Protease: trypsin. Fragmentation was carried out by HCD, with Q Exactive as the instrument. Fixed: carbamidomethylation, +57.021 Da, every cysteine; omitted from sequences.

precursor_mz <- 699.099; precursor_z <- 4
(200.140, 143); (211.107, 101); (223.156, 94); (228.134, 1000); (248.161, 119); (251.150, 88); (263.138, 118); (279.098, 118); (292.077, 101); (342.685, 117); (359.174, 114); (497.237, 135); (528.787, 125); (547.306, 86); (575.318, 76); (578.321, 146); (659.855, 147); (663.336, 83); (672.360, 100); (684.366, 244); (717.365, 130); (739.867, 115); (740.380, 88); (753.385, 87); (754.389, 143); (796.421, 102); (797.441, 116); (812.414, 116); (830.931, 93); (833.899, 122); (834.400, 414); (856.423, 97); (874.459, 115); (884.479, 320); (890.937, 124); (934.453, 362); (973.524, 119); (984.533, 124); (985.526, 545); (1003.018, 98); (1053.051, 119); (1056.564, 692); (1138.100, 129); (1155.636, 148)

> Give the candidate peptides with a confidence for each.
INMCGLTTK(+114.04)NLDYVATSIHEAVTK
Estimated probability: 90%

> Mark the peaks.
* 200.140 = a2+
* 211.107 = b2-NH3+
* 223.156 = int. IH-CO
* 228.134 = b2+
* 248.161 = y2+
* 251.150 = int. IH
* 263.138 = int. YV
* 279.098 = int. DY
* 292.077 = int. MC
* 342.685 = y6++
* 359.174 = b3+
* 528.787 = y10++
* 547.306 = y5+
* 578.321 = y11++
* 659.855 = y12++
* 684.366 = y6+
* 717.365 = y13++
* 797.441 = y7+
* 812.414 = y21+++
* 830.931 = y15++
* 884.479 = y8+
* 985.526 = y9+
* 1053.051 = y18++
* 1056.564 = y10+
* 1138.100 = y20++
* 1155.636 = y11+

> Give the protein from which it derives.
Aspartate aminotransferase, cytoplasmic (Got1, P05201), residues 388 to 411.

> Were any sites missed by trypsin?
Missed cleavages: none.